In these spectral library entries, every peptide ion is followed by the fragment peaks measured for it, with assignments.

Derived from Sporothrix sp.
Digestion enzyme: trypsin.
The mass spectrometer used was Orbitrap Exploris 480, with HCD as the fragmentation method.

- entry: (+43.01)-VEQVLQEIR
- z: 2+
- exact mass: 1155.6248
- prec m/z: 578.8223
m/z (Th);rel. int. %;assignment
120.081;100;
129.066;8;
129.102;41;
130.065;8;
130.086;14;
136.076;53;
143.082;24;b1+
143.118;12;
147.113;24;
155.081;9;
158.092;11;y1-NH3+
159.091;26;
169.135;9;
170.060;9;
171.113;11;
173.129;12;
175.119;53;y1+
183.114;11;
183.149;32;
184.073;26;
185.091;8;
185.165;8;
187.109;12;
197.129;15;
199.181;9;
201.123;25;
210.025;8;
211.144;28;
212.104;8;
215.139;10;
217.135;9;
226.120;11;
226.491;18;
229.155;23;
230.114;9;
239.095;10;
240.098;18;
244.132;11;a2+
244.166;16;
258.109;16;
263.139;9;
266.129;14;
272.125;9;b2+
288.204;16;y2+
294.124;22;
334.178;9;
351.132;20;
355.070;19;
356.071;26;
357.070;13;
357.179;8;internal EQV
360.194;13;
393.169;8;
400.185;12;b3+
492.293;15;
545.304;20;y4+
569.772;9;
603.317;11;
658.393;37;y5+
716.386;8;
757.461;26;y6+
868.497;9;y7-NH3+
885.518;11;y7+
1014.568;12;y8+
How sure: 85%

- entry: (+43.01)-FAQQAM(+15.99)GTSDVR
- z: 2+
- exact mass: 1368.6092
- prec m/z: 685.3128
m/z (Th);rel. int. %;assignment
120.081;29;immonium F
127.050;11;
127.087;9;
129.103;25;
136.076;10;
143.118;8;
145.061;11;
147.113;8;
157.110;8;y1-H2O+
157.134;11;
163.087;20;a1+
169.134;15;
172.108;9;
175.119;54;y1+
191.081;19;b1+
197.128;24;
200.103;15;
203.103;12;
213.123;19;
217.117;8;
227.103;9;
229.155;10;
231.098;10;
235.118;10;
240.134;10;
242.150;14;
244.130;15;
245.077;15;
253.130;13;
254.153;9;
256.095;9;
257.125;8;
262.118;11;b2+
271.175;12;
274.188;41;y2+
312.192;11;
314.172;22;
346.119;10;
355.200;12;
368.231;22;
411.235;100;
428.264;32;
472.242;8;
474.209;20;
494.273;9;
530.269;27;
605.304;10;
609.336;13;
634.318;24;y6+
641.376;29;
644.339;8;
667.397;41;
668.386;27;
717.353;10;y7-CH4SO+
720.372;11;
781.349;15;y7+
788.389;27;y8-CH4SO+
850.493;8;
852.382;21;y8+
901.448;10;
916.447;16;y9-CH4SO+
980.464;19;
981.451;9;
1015.493;17;
How sure: 85%